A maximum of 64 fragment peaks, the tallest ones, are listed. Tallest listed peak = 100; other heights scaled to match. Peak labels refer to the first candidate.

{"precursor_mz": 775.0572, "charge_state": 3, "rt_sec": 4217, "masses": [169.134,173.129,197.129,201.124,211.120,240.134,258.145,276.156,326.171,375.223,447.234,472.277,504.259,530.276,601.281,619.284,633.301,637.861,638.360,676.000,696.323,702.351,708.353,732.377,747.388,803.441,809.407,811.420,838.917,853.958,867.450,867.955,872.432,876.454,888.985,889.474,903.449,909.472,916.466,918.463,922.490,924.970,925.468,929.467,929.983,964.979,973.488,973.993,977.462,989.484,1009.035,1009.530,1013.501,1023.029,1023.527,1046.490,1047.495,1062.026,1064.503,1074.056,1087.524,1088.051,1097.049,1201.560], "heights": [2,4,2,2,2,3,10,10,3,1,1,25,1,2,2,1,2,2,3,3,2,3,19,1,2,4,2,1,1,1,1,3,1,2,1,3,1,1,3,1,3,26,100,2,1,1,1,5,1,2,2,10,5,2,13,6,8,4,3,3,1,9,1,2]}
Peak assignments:
  447.234 y3
  619.284 y5
  747.388 y6
  977.462 y8
  1064.503 y9
  1201.560 y10
  601.281 y10(2+)
  929.467 y16(2+)
  964.979 y17(2+)
  1013.501 y18(2+)
  676.000 y18(3+)
  1062.026 y19(2+)
  708.353 y19(3+)
  201.124 b2
  1009.530 b10
  1046.490 y9-H2O
  1047.495 y9-NH3
  173.129 a2
Best hit: SLPPADISDIIHSTEKGDWNK
Match confidence: high
Modifications: none
Elemental formula: C102H159N27O35
Calculated monoisotopic mass: 2322.1492 Da
Share of listed intensity explained: 22%
Bonds covered: 11 of 20
From protein: E3 ubiquitin-protein ligase MYCBP2 (Mycbp2, Q7TPH6)
Measured neutral mass: 2322.150 Da
Residues the ladder does not order: S1-L2, D6-I10, T14-E15, G17-D18, W19-K21
Looks chimeric with: ARFEELNADLFRGTLDPVEK (3+, m/z 774.07): y2 276.156, y3 375.223, y4 472.277, b4 504.259, b5 633.301

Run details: Sample source (organism): Mus musculus. Conditions of this sample: strain: NRAS-mutated mouse melanoma cells; material: cultured melanoma cells; medium: HAM F-12 with 10% fetal bovine serum; extract: anti-ARAF immunoprecipitation, on-bead tryptic digest. Cleavage enzyme: trypsin. Spectra were acquired by HCD fragmentation; the instrument was Q Exactive HF-X.